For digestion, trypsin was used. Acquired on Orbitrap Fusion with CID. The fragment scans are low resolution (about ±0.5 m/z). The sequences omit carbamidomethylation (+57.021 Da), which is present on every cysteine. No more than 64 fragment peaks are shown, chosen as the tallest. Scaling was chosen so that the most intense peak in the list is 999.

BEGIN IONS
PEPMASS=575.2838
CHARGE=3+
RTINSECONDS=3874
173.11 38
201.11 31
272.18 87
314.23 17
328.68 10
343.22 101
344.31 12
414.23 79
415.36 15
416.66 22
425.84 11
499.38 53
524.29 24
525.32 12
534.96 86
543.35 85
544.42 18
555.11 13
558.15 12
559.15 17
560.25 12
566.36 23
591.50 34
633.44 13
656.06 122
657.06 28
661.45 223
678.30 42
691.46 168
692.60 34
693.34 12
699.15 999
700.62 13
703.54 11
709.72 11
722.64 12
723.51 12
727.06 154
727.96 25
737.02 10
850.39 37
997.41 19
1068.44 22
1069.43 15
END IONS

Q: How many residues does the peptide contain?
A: A total of 16 residues.

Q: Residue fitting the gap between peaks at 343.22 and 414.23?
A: The step is 71.01; alanine (A) has residue mass 71.04 and matches it.

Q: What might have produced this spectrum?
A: M(ox)AECGITAFALEAAPR - 0.99

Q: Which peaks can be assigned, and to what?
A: b2-H2O (201.11), y2 (272.18), y3 (343.22), y4 (414.23), y4 isotope (415.36), b8-H2O++ (416.66), b9++ (499.38), b10++ (534.96), y5 (543.35), y5 isotope (544.42), b11++ (591.50), b12++ (656.06), b6 (678.30), b13++ (691.46), b14++ (727.06), b8 (850.39), b9 (997.41), b10 (1068.44), b10 isotope (1069.43)

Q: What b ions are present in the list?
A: b6, b8, b9, b10, b11, b12, b13 and b14.

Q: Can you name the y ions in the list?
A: y2, y3, y4 and y5.

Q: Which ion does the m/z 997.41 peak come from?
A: m/z 997.41 is identified as b9, representing the first 9 residues (MAECGITAF), charge 1+.

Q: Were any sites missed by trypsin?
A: None.